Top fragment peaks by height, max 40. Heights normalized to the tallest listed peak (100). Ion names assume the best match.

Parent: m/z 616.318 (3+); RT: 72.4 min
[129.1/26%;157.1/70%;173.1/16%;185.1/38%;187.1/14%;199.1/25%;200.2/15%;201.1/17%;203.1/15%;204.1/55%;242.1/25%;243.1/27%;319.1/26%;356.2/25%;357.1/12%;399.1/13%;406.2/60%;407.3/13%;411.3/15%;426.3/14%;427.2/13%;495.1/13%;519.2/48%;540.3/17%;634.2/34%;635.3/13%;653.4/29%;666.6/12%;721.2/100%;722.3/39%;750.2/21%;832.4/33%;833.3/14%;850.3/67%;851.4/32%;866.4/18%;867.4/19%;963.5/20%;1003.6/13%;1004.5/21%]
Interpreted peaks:
mz,ion
204.1,y2 +GK
319.1,y3 +D
406.2,y4 +S
519.2,y5 +I
634.2,y6 +D
721.2,y7 +S
850.3,y8 +E
963.5,y9 +L
832.4,y16^2+
185.1,b2 +AI
426.3,b4 +LQ
540.3,b5 +N
653.4,b6 +L
129.1,y1-H2O
187.1,y2-NH3
866.4,b9-H2O
867.4,b9-NH3
157.1,a2
407.3,y4 M+1
635.3,y6 M+1
722.3,y7 M+1
851.4,y8 M+1
What it could be:
1) AILQNLSGSLESDISDGK	very strong
Monoisotopic mass: 1845.9320 Da
Intensity explained: 71%
Bonds covered: 12 of 17
Order not fixed by the main ion series: A1-I2, L3-Q4, S7-S9, G17-K18

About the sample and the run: The sample was sourced from Xenopus laevis. Experimental condition: material: egg extract; extract: biotinylated H3.3 N-terminal tail peptide pull-down, streptavidin beads. Cleaved with trypsin. Run on Orbitrap Fusion, fragmented with HCD. Fragments were measured at unit resolution, so match them within 0.5 m/z.